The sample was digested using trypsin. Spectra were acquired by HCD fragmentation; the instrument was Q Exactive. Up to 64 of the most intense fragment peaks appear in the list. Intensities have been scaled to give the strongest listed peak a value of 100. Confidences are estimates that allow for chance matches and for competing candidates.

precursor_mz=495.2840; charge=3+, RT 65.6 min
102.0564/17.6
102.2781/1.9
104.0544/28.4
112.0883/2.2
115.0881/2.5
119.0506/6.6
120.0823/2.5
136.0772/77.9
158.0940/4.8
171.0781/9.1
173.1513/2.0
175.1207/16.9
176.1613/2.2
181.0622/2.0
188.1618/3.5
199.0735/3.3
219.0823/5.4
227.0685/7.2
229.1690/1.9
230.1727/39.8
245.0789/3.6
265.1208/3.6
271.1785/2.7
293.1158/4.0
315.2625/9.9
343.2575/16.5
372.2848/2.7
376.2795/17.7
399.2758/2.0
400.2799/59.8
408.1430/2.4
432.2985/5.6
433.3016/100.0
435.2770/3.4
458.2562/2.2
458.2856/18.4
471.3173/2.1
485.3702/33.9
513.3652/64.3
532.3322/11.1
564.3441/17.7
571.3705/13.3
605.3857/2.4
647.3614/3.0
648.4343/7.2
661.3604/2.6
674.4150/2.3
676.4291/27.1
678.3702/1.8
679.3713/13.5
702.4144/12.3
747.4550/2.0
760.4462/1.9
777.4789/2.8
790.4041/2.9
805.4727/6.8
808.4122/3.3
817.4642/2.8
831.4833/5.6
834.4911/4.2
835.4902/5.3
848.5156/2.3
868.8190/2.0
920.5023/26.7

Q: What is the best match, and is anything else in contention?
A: [TMT6plex]-LGIYEDMGK[TMT6plex], probability 99%

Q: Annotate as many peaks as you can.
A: imm E 102.0564; imm M 104.0544; imm Y 136.0772; int ED-H2O 227.0685; intact tag 230.1727; int ED 245.0789; int YE-CO 265.1208; int YE 293.1158; a1 315.2625; b1 343.2575; a2 372.2848; y1 376.2795; b2 400.2799; int YED 408.1430; y2 433.3016; a3 485.3702; b3 513.3652; y3 564.3441; a4 648.4343; y4-H2O 661.3604; b4 676.4291; y4 679.3713; a5 777.4789; y5-H2O 790.4041; b5 805.4727; y5 808.4122; b6 920.5023